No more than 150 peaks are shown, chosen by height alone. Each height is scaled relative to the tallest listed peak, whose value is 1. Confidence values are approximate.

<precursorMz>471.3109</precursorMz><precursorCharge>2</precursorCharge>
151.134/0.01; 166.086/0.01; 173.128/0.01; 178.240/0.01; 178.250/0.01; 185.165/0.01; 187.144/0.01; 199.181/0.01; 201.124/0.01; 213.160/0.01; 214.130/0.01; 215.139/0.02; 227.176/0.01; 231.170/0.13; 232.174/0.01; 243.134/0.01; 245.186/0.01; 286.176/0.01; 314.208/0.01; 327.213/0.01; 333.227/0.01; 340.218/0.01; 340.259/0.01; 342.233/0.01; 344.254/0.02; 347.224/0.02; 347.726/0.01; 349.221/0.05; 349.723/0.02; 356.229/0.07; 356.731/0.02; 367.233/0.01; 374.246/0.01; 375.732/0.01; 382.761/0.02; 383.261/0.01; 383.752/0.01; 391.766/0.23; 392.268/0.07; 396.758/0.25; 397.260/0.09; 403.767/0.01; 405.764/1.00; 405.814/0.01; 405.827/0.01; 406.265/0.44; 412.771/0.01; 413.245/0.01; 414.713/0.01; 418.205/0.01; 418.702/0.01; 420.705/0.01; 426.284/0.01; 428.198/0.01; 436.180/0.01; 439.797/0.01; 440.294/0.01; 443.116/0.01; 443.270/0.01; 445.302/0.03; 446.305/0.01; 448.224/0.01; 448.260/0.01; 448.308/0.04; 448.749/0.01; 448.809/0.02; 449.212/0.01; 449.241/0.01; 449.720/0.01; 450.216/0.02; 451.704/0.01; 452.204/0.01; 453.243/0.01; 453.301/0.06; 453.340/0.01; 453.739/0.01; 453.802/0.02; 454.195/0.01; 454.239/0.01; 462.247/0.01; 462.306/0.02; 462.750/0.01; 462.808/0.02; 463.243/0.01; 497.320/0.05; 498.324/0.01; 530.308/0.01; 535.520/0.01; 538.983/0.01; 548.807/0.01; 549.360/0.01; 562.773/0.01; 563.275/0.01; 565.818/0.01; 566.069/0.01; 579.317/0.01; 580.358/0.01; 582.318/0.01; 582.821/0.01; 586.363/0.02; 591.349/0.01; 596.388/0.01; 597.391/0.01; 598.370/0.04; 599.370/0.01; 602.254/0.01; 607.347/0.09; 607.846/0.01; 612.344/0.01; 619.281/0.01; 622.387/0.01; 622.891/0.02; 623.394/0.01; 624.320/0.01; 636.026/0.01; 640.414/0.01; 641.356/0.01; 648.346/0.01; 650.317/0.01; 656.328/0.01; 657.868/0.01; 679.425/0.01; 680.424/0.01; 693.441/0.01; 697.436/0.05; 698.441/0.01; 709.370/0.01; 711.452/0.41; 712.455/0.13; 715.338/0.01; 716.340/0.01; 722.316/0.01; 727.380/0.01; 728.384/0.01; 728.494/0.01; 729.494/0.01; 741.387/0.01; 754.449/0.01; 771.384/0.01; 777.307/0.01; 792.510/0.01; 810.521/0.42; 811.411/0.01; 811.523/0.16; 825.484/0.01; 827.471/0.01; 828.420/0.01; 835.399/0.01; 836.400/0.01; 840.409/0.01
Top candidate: GRIGLTIVI
How sure: low
Also possible: RINLTVLL (very low); GRVLAVTLL (very low)
Another sequence also explains some of the peaks.
Precursor neutral mass: 940.607 Da
Identified fragments (best match):
187.144 internal-LT-CO
213.160 y2-H2O
214.130 b2
215.139 internal-LT
231.170 y2
232.174 y2 isotope
314.208 internal-TIV
327.213 b3
344.254 y3
347.224 b7-H2O++
347.726 b7-H2O++ isotope
356.229 b7++
356.731 b7++ isotope
396.758 b8-H2O++
397.260 b8-H2O++ isotope
405.764 b8++
406.265 b8++ isotope
445.302 y4
446.305 y4 isotope
462.306 precursor-H2O++
497.320 b5
498.324 b5 isotope
580.358 b6-H2O
598.370 b6
599.370 b6 isotope
693.441 b7-H2O
711.452 b7
712.455 b7 isotope
728.494 y7
729.494 y7 isotope
792.510 b8-H2O
810.521 b8
811.523 b8 isotope

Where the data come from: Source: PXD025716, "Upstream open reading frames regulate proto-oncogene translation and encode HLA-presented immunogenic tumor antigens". The sample was obtained from Homo sapiens. Recorded for this sample: material: CD34-enriched hematopoietic progenitor cells from mobilized blood; clinical group: benign (no hematological malignancy); extract: HLA class I peptides (W6/32 immunoaffinity); method: nano-LC-MS/MS, Orbitrap Fusion Lumos, CID, positive. Digestion enzyme: none used. Peptides were fragmented with CID.